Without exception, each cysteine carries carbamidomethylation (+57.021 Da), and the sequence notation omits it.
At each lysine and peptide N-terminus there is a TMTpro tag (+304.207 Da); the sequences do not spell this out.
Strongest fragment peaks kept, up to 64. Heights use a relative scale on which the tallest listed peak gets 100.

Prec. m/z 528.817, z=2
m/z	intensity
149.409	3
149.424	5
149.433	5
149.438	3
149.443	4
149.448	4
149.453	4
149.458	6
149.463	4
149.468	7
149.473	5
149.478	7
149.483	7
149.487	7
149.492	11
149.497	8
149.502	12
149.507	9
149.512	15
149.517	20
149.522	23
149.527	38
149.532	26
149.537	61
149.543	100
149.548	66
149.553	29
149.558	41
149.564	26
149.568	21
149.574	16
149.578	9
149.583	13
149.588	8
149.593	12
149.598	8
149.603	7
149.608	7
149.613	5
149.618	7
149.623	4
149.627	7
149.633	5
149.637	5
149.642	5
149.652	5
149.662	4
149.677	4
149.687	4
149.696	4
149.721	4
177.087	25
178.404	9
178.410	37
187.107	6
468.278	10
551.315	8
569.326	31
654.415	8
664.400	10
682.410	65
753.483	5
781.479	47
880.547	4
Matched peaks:
  177.087 y2+ +SA
  468.278 b1+ +Y
  569.326 b2+ +T
  682.410 b3+ +I
  781.479 b4+ +V
  880.547 b5+ +V
  551.315 b2-H2O+
  664.400 b3-H2O+
  654.415 a3+
  753.483 a4+
Peptide call: YTIVVSA - 95%
Bonds covered: 5 of 6
Protein match: ATP synthase F(1) complex subunit alpha, mitochondrial (ATP5F1A, P25705)
Measured neutral mass: 1055.619 Da
Residues the ladder does not order: S6-A7

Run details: The sample under study is from Homo sapiens. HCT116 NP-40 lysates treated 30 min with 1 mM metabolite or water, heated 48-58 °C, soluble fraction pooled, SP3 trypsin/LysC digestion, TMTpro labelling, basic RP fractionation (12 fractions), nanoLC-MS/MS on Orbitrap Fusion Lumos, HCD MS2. Experimental condition: strain: HCT116; material: cell lysate; extract: soluble fraction after 48-58 °C heat gradient; multiplexed treatments: water control, O-acetyl-ADP-ribose, ADP-ribose, nicotinamide, NAD, AMP (1 mM each). For digestion, trypsin was used. Fragmentation was carried out by HCD, with Orbitrap Fusion Lumos as the instrument.